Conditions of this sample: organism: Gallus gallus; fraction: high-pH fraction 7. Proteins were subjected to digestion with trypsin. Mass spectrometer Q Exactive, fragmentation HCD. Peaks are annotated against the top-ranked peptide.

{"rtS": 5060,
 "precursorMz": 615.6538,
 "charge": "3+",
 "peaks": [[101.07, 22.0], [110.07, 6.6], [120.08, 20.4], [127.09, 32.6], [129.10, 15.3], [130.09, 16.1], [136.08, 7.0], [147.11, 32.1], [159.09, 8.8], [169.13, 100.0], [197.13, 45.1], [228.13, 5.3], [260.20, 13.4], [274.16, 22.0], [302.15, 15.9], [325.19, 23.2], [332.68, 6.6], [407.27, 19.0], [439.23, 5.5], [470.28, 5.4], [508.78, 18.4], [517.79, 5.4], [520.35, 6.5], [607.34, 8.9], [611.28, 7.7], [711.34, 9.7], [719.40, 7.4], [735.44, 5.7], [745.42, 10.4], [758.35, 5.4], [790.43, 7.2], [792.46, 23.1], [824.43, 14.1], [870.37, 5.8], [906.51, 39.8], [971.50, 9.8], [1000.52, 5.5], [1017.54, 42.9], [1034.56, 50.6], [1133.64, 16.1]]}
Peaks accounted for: 147.11 y1 +K, 745.42 y6, 1017.54 y9 +GSQ, 302.15 b2 +(cam)-PF, 129.10 y1-H2O, 130.09 y1-NH3, 1000.52 y9-NH3, 127.09 a1, 274.16 a2, 101.07 immonium Q, 120.08 immonium F
Suggested sequence: (cam)-PFPVTTQGSQTQQLQK (very low, 30%)
Measured neutral mass: 1843.940 Da